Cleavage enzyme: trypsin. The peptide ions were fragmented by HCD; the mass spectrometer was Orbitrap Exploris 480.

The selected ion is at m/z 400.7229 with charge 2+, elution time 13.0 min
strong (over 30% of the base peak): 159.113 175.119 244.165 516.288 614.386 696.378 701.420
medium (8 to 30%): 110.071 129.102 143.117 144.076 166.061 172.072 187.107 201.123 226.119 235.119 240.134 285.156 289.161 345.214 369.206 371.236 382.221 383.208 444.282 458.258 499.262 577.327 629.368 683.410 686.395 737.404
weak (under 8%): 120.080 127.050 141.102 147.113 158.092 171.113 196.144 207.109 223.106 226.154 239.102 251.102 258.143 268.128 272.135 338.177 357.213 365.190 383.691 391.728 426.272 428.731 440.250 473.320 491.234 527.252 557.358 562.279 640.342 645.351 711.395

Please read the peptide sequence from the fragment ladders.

Precursor: m/z 400.7229; charge: 2+; neutral mass: 799.431 Da.

The y series goes from the C-terminus, and its starting value is water plus a proton (19.018):
y1 175.119: +156.101 = R
y2 289.161: +114.042 = N
y4 516.288: +227.127 = tentatively A + R, or L/I + N, or Q + V, order unknown
y5 629.368: +113.080 = L/I
y6 686.395: +57.027 = G
Delta mass, final y ion to intact peptide (MH+): 114.04 = N

With a proton (1.007) as the starting point, the b ladder from the N-terminus reads:
b2 172.072: +171.065 = tentatively G + N, order unknown
b3 285.156: +113.084 = L/I

Putting the steps together: NGL<gap 227.127>NR. This is not a full sequence. L stands for leucine or isoleucine, which have the same mass.

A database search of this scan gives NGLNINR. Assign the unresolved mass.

227.127 = NI (calculated 227.127)
The peptide's calculated mass is 799.430 Da.

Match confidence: firm, 99%
Interpreted peaks: 175.119 y1 +R | 289.161 y2 +N | 516.288 y4 +NI | 629.368 y5 +L | 686.395 y6 +G | 172.072 b2 +NG | 285.156 b3 +L | 158.092 y1-NH3 | 272.135 y2-NH3 | 499.262 y4-NH3 | 268.128 b3-NH3 | 144.076 a2
Likely co-fragmented peptide: VSGIVTPK [z=2] - 147.113 y1 | 187.107 b2 | 244.165 y2 | 345.214 y3 | 357.213 b4 | 444.282 y4 | 614.386 y6 | 701.420 y7